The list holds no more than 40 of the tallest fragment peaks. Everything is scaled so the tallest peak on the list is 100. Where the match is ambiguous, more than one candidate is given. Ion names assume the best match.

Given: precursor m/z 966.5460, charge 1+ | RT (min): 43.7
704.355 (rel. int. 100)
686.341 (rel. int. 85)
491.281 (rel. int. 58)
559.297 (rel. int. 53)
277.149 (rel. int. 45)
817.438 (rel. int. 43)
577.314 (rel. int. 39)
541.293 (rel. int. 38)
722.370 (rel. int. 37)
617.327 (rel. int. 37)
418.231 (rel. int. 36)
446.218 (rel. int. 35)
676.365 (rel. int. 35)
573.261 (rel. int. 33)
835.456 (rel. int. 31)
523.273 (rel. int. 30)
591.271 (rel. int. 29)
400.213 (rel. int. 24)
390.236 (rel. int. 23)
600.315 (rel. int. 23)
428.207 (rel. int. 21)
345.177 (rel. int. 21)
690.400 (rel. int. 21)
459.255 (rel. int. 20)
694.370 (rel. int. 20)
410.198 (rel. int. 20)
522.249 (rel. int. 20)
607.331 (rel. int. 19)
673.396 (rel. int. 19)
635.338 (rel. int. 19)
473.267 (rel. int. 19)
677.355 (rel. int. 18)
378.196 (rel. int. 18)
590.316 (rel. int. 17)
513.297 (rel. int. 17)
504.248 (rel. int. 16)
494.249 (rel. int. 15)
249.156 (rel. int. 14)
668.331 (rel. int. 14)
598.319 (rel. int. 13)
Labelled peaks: 249.156 = a2, 277.149 = b2, 345.177 = internal-GSSI, 378.196 = internal-YIT, 390.236 = b3, 473.267 = b4-H2O, 491.281 = b4, 559.297 = y6-H2O, 577.314 = y6, 617.327 = b6-H2O, 635.338 = b6, 690.400 = y7, 694.370 = a7, 704.355 = b7-H2O, 722.370 = b7, 817.438 = b8-H2O, 835.456 = b8
What it could be:
* IYITGSSII | 0.99
Modifications: none
Molecular formula: C45H75N9O14
Precursor mass error: -4.8 ppm
Explained intensity: 50%
Bonds covered: 6 of 8
Protein: V-type proton ATPase 21 kDa proteolipid subunit c'' (ATP6V0B, Q99437)
Location: 69-77
Measured neutral mass: 965.539 Da
Residues the ladder does not order: I1-Y2, G5-S6

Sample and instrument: The sample analysed here came from Homo sapiens. Sample conditions: material: pleural effusion cells; clinical group: epithelioid malignant pleural mesothelioma; extract: HLA class I peptides (W6/32 immunoprecipitation). Digestion protocol: none (no protease). Instrument | Bruker Daltonics timsTOF series.